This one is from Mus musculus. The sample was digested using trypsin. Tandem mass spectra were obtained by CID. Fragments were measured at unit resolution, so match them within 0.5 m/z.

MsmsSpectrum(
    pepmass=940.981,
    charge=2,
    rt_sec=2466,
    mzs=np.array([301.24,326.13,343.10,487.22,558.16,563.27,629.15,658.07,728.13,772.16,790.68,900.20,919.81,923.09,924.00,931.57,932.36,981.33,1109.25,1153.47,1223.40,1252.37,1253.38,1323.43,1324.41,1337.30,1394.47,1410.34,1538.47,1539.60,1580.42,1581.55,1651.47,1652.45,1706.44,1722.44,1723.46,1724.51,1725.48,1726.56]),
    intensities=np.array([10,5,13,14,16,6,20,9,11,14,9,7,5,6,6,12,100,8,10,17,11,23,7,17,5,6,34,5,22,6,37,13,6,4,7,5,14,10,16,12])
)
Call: (+229.16)-AWGNNQD(-18.01)GVVASQPAR - probable
Modified residues: a TMT 6/10/11-plex tag on the N-terminus and dehydration on D7 | Formula: C78[13C]4H126N25[15N]O25 | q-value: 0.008 | Protein: Synaptosomal-associated protein 25 (Snap25, P60879) | Taxon: Mus musculus | Stretches of unproven order: D7-V9, P14-A15
Peaks accounted for:
343.10  y3
558.16  y5
629.15  y6
728.13  y7
981.33  y10
1109.25  y11
1223.40  y12
1337.30  y13
1394.47  y14
1580.42  y15
790.68  y15^2
301.24  b1
487.22  b2
658.07  b4
772.16  b5
900.20  b6
1153.47  b9
1252.37  b10
1323.43  b11
1410.34  b12
1538.47  b13
1706.44  b15
326.13  y3-NH3
931.57  prec-H2O^2
1253.38  b10 M+1
1324.41  b11 M+1
1539.60  b13 M+1
1581.55  y15 M+1